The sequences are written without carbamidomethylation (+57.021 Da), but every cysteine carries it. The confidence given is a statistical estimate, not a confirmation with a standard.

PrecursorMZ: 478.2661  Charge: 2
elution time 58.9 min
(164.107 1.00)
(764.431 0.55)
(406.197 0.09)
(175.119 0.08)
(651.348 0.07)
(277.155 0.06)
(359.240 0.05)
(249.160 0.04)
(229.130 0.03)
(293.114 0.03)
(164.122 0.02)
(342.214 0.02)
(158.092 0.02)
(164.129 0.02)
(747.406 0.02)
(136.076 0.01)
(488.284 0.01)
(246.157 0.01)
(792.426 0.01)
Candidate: [+28.0313]-YLYEIAR, 90%
Mods: dimethylation on the N-terminus
Elemental formula: C46H70N10O12
Bonds covered: 6 of 6
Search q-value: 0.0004
Ions assigned:
(164.107 1.00) = a(1)
(764.431 0.55) = y(6)
(406.197 0.09) = int LYE
(175.119 0.08) = y(1)
(651.348 0.07) = y(5)
(277.155 0.06) = int LY
(359.240 0.05) = y(3)
(249.160 0.04) = int LY-CO
(229.130 0.03) = y(2)-NH3
(293.114 0.03) = int YE
(164.122 0.02) = ?
(342.214 0.02) = y(3)-NH3
(158.092 0.02) = y(1)-NH3
(164.129 0.02) = ?
(747.406 0.02) = y(6)-NH3
(136.076 0.01) = imm Y
(488.284 0.01) = y(4)
(246.157 0.01) = y(2)
(792.426 0.01) = ?

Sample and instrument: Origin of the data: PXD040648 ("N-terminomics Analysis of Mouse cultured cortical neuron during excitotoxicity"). The sample material stems from Mus musculus. Sample details: strain: C57BL/6; material: primary cortical neurons (embryonic, 7 days in vitro); medium: neurobasal medium with B27; extract: N-terminal peptide enrichment (TAILS); fraction: fraction 1. Proteolysis was carried out with trypsin. Fragmentation: HCD; instrument: LTQ Orbitrap.